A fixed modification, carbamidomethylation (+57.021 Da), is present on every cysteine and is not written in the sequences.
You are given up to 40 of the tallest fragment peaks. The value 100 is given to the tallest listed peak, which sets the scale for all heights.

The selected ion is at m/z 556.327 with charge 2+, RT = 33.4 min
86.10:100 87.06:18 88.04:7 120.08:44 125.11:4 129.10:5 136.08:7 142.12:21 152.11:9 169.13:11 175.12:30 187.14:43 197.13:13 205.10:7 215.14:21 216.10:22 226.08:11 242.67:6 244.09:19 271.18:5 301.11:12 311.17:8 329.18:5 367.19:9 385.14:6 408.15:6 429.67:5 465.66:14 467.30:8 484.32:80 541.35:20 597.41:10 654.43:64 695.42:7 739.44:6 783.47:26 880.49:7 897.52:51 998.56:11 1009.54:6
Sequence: LTNEGLPLVR (prob. 0.99)
PTMs: none | Chemical formula: C49H86N14O15 | Explained intensity: 73% | Bond coverage: 7 of 9 | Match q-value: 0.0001 | From protein: TonB-dependent receptor (MXAN_4746, Q1D365) | Observed mass: 1110.639 Da | Stretches of unproven order: P7-V9
Ions assigned: 86.10 = imm(L/I), 87.06 = imm(N), 175.12 = y1, 187.14 = a2, 197.13 = b2-H2O, 215.14 = b2, 216.10 = int TN, 226.08 = int NE-H2O, 244.09 = int NE, 301.11 = int NEG, 311.17 = b3-H2O, 329.18 = b3, 467.30 = y4-NH3, 484.32 = y4, 597.41 = y5, 654.43 = y6, 783.47 = y7, 880.49 = y8-NH3, 897.52 = y8, 998.56 = y9

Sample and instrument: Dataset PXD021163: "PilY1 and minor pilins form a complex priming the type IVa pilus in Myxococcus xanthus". Organism(s): Myxococcus xanthus DK 1622. Proteolysis: trypsin. Measured on Q Exactive.